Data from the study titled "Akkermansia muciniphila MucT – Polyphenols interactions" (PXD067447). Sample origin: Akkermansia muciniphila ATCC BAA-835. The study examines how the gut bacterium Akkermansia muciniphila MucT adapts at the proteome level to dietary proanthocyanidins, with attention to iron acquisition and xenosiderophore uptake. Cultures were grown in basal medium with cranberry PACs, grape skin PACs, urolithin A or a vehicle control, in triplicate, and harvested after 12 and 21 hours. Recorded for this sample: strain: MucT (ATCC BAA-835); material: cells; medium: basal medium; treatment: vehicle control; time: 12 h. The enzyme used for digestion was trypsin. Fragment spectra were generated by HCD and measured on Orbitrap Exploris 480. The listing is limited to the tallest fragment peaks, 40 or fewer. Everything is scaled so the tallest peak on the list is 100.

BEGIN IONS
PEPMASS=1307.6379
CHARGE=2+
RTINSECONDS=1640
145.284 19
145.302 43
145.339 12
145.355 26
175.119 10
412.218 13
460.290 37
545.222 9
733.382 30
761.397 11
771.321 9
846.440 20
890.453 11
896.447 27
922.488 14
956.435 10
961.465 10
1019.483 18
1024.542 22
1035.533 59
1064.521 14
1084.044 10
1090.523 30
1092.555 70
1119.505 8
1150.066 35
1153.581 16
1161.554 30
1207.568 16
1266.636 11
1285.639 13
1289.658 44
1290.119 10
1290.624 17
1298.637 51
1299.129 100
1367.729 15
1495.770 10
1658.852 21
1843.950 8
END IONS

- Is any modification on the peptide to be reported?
  The answer is no.

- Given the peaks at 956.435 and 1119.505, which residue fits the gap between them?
  Here the gap is 163.070, a match for tyrosine (Y) with its residue mass of 163.063.

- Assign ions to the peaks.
  175.119 = y1; 412.218 = internal PEGK; 460.290 = y4; 545.222 = b5; 733.382 = y7; 771.321 = b7; 896.447 = y8; 922.488 = y16(2+); 956.435 = b9; 1024.542 = y9; 1035.533 = y18(2+); 1084.044 = y19-NH3(2+); 1092.555 = y19(2+); 1119.505 = b10; 1150.066 = y20(2+); 1153.581 = y10; 1207.568 = y21(2+); 1298.637 = prec-H2O(2+); 1299.129 = prec-NH3(2+); 1367.729 = y12; 1495.770 = y13; 1658.852 = y14; 1843.950 = y16

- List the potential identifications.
  VTDDNPEGKYQTLEKYGTDLTAR
Probability: 99%
Competing matches: none found

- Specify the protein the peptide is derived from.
  Chaperone protein ClpB (clpB, B2UQD4), residues 148 to 170.

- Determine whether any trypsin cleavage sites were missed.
  2 found, after K9 and K15.

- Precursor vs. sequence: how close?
  Calculation gives m/z 1307.6352, hence an error of +2.1 ppm.